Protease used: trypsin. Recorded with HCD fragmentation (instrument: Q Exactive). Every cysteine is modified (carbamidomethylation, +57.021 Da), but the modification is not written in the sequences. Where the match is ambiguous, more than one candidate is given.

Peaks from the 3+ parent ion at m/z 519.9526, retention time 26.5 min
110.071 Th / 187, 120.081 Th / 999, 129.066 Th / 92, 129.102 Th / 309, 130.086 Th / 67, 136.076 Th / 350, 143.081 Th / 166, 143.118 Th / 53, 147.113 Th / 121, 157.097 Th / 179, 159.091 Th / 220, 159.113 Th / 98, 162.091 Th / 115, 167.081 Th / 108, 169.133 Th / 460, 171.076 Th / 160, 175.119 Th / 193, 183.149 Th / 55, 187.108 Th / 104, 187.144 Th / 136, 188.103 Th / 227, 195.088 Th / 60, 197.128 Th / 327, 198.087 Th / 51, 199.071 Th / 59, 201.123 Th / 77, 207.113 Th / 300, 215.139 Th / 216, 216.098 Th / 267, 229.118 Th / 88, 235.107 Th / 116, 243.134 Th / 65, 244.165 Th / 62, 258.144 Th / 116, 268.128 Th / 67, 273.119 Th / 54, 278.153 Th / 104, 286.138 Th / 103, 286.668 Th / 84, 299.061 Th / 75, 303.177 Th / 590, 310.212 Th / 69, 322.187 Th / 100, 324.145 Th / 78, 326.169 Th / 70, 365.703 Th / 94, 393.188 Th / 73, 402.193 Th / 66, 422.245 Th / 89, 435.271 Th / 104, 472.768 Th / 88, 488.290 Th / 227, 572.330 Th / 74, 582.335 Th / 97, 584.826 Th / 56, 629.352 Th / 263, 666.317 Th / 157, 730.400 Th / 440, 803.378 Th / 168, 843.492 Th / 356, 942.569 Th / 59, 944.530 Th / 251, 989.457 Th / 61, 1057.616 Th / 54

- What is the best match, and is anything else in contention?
  NTGVELTLTGHIFR
Confidence: 0.99

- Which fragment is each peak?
  120.081,imm. F
730.400,y6
197.128,int LT-H2O
129.102,int GV-CO
216.098,b2
629.352,y5
944.530,y8
188.103,a2
215.139,int LT
175.119,y1
110.071,imm. H
157.097,int GV
187.144,int LT-CO
258.144,int TGV
435.271,y3
278.153,y4-NH3++
286.138,int GVE
322.187,y2
365.703,y6++
422.245,y7++
229.118,int VE
472.768,y8++
286.668,y4++
201.123,int VE-CO
572.330,y4
268.128,int GVE-H2O
243.134,int EL
195.088,int GH
199.071,b2-NH3
584.826,y10-H2O++
273.119,b3
1057.616,y9
198.087,b2-H2O

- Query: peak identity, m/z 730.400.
  At m/z 730.400: y6, corresponding to the last 6 residues (TGHIFR), charge 1+.

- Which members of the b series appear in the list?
  b2 and b3.

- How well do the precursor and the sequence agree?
  The m/z should be 519.9510 in theory, so the error is +3.1 ppm.

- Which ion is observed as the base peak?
  Identity of m/z 120.081: imm. F - the immonium ion of phenylalanine.